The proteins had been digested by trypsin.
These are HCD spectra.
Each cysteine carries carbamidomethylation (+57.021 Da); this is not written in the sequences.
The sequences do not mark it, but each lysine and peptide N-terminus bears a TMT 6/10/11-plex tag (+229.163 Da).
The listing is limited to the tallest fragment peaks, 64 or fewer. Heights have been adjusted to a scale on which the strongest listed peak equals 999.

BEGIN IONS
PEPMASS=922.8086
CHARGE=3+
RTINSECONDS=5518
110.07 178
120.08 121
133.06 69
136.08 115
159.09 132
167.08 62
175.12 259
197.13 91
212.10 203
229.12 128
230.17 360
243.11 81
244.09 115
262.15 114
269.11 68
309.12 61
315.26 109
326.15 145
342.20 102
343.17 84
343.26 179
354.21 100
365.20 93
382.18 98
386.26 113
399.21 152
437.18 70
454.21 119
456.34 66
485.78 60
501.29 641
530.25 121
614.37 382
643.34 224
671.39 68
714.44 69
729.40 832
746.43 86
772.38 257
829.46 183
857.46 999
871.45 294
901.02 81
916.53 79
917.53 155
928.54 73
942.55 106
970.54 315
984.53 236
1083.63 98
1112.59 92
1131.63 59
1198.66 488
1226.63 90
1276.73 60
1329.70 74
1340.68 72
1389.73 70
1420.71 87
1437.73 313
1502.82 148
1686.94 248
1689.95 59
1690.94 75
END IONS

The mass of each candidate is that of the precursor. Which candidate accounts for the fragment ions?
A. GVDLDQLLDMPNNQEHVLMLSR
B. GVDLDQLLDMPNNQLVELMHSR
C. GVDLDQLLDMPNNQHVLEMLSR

(B)

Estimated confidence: 99%
Assigned peaks:
- b6+, 857.46
- b5+, 729.40
- b3+, 501.29
- b9+, 1198.66
- b4+, 614.37
- whole tag, 230.17
- b7+, 970.54
- y12+, 1437.73
- y7+, 871.45
- y1+, 175.12
- y6+, 772.38
- y8+, 984.53
- y5+, 643.34
- internal-PN, 212.10
- a6+, 829.46
- immonium H, 110.07
- y3+, 399.21
- internal-PNN, 326.15
- internal-DL, 229.12
- y4+, 530.25
- internal-PNNQ, 454.21
- internal-DQ, 244.09
- y2+, 262.15
- b2+, 386.26
- a7+, 942.55
- internal-LLD, 342.20
- b8+, 1083.63
- y3-NH3+, 382.18
- y9+, 1112.59
- y10+, 1226.63
- y12-NH3+, 1420.71
- internal-NQ, 243.11
- b10+, 1329.70
- y11+, 1340.68
- internal-MH, 269.11